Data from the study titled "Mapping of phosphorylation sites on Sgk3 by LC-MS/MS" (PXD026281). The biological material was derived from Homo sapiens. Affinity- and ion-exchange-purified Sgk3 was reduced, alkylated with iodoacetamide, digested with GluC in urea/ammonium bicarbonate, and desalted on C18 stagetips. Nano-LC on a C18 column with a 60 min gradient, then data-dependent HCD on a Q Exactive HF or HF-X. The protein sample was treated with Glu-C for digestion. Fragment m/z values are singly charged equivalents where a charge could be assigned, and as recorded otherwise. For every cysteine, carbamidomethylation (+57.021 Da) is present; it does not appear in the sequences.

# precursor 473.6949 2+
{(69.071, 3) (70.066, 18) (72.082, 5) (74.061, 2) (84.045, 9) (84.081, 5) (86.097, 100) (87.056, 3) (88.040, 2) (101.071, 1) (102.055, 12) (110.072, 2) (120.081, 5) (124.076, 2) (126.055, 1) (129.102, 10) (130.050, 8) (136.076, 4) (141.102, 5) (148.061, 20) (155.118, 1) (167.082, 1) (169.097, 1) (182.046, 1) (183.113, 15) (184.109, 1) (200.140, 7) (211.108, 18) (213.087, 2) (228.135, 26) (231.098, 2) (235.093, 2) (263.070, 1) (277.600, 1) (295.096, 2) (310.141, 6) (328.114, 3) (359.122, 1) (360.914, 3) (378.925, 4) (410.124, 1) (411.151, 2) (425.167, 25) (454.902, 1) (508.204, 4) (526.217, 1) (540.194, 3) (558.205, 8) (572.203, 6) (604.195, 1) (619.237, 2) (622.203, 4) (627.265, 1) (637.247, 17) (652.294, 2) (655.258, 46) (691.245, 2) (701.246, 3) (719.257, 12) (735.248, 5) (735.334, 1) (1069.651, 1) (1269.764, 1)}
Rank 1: INPPDDM[+15.9949]E [secure]
Mods: oxidation on M7
Backbone bonds with an ion: 5 of 7
Protein match: Protein SGT1 homolog (SUGT1, Q9Y2Z0)
Location: 354-361
Organism: Homo sapiens
Observed mass: 945.375 Da
Residues the ladder does not order: I1-N2, P4-D5
Peaks accounted for:
| m/z | ion |
|---|---|
| 70.066 | immonium P |
| 84.045 | immonium E-H2O |
| 86.097 | immonium L/I |
| 87.056 | immonium N |
| 88.040 | immonium D |
| 102.055 | immonium E |
| 130.050 | y1-H2O |
| 148.061 | y1 |
| 200.140 | a2 |
| 211.108 | b2-NH3 |
| 213.087 | PD internal |
| 228.135 | b2 |
| 231.098 | y2-CH4SO |
| 263.070 | DM[+15.9949] internal |
| 295.096 | y2 |
| 310.141 | PPD internal |
| 328.114 | PDD internal |
| 410.124 | y3 |
| 425.167 | PPDD internal |
| 558.205 | y5-CH4SO |
| 572.203 | PPDDM[+15.9949] internal |
| 604.195 | y5-H2O |
| 622.203 | y5 |
| 652.294 | b6 |
| 655.258 | y6-CH4SO |
| 701.246 | y6-H2O |
| 719.257 | y6 |
| 735.334 | b7-CH4SO |